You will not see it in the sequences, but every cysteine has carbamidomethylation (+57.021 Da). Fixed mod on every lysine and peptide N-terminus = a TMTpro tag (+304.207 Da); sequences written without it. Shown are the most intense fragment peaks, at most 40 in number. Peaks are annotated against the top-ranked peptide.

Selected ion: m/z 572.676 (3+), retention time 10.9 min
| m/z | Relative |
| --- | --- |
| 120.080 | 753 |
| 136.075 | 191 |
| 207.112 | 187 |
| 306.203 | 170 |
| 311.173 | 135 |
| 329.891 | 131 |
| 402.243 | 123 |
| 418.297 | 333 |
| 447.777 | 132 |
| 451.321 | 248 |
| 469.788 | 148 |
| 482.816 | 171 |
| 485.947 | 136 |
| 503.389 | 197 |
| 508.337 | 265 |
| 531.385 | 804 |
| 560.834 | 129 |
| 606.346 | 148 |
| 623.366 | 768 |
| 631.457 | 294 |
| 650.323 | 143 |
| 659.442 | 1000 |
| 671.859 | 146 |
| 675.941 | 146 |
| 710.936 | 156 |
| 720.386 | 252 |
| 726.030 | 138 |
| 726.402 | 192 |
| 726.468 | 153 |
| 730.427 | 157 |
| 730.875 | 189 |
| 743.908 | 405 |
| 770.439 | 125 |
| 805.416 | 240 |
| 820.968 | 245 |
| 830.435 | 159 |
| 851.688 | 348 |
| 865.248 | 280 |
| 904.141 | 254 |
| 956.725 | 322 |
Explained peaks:
120.080,imm(F)
418.297,b1
451.321,y1
503.389,a2
508.337,y2
531.385,b2
606.346,y3-NH3
623.366,y3
631.457,a3
659.442,b3
770.439,y4
What it could be:
1. LLQISSFN(deam)GK (prob. 98%)
Chemical formula: C66[13C]14H132N14[15N]4O22
Calculated monoisotopic mass: 1715.0115 Da
Intensity explained: 47%
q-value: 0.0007
Measured neutral mass: 1715.006 Da

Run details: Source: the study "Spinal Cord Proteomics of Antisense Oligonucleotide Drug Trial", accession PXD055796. The biological material was derived from Homo sapiens. Experimental condition: run type: fraction series; material: spinal cord tissue; extract: high-pH reversed-phase peptide fraction; fraction: 24. Cleaved with trypsin. Mass spectrometer Orbitrap Astral, fragmentation HCD.